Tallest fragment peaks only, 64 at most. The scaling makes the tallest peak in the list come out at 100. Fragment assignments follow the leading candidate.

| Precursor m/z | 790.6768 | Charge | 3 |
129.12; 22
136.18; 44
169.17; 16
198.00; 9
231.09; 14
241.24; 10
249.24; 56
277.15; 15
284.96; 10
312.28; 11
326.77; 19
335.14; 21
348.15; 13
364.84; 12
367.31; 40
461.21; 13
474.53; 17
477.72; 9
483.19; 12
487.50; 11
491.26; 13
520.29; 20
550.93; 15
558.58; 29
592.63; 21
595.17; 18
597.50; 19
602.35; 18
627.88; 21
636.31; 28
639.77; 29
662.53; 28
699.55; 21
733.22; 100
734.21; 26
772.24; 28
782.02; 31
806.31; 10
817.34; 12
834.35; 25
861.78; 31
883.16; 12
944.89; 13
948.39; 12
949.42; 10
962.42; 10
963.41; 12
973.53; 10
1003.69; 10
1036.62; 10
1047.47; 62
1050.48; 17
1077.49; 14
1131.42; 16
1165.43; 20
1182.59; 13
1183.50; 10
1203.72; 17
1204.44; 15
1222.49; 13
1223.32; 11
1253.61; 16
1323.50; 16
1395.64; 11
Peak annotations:
335.14: y2 +C[+57.0215]R
636.31: y5 +GED
733.22: y6 +P
367.31: y6^2
963.41: y8 +ET
1050.48: y9 +S
1165.43: y10 +D
1222.49: y11 +G
1323.50: y12 +T
277.15: b2 +YI
348.15: b3 +A
948.39: b9
1204.44: y11-H2O
249.24: a2
817.34: b8-NH3 or y7-NH3
834.35: y7 or b8
1047.47: b10 or y20^2
136.18: imm. Y
734.21: y6 iso1
1223.32: y11 iso1
Possible sequences: {"YIAADKDGNVTGDSETPGEDC[+57.0215]R": "99%"}
Mods: carbamidomethylation on C21
Molecular formula: C95H148N28O41S
Intensity explained: 44%
Bond coverage: 11 of 21
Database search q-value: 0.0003
From protein: Fascin (fscn1a, Q08C47)
Protein positions: 67-88
Order not fixed by the main ion series: Y1-I2, A4-N9, E15-T16, G18-D20, C21-R22

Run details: Organism(s): Danio rerio. Conditions of this sample: material: extracellular vesicles. The digestion used trypsin. Instrument: LTQ Orbitrap; fragmentation: HCD. Fragment masses are of low resolution, good to about 0.5 m/z.